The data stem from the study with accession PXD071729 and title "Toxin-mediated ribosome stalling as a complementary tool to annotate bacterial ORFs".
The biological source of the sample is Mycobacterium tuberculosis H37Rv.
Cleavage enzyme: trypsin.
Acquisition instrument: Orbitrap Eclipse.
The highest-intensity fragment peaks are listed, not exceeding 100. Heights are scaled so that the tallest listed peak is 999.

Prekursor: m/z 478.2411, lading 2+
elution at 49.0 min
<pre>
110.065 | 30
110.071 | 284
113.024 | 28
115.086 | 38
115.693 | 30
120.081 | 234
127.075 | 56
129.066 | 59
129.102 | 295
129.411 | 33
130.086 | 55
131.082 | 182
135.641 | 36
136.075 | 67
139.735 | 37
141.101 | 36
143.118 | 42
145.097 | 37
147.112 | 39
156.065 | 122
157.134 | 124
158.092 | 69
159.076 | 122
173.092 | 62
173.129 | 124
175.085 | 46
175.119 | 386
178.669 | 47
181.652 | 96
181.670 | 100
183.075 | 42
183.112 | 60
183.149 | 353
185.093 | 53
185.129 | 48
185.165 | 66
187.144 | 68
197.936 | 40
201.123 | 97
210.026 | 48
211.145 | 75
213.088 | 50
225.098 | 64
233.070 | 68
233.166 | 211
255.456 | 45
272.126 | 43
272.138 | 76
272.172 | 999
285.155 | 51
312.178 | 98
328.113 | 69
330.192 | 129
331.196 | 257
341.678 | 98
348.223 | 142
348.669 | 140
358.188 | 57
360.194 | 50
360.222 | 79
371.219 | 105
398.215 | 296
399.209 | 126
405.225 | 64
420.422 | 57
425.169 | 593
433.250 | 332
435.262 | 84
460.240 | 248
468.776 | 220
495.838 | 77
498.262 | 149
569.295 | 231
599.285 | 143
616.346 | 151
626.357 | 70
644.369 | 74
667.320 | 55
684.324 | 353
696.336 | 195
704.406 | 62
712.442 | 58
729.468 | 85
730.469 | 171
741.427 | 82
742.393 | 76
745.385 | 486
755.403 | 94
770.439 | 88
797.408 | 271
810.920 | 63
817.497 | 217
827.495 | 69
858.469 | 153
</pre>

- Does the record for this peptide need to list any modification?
  No modifications to list.

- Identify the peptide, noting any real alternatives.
  SALDAWHR [99%]

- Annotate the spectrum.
  110.071 immonium H, 131.082 a_2, 158.092 y_1-NH3, 159.076 b_2, 175.119 y_1, 285.155 y_4++, 312.178 y_2, 399.209 y_6++, 498.262 y_3, 569.295 y_4, 684.324 y_5, 797.408 y_6

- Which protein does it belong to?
  Conserved protein (Rv3773c, P72040), residues 91 to 98.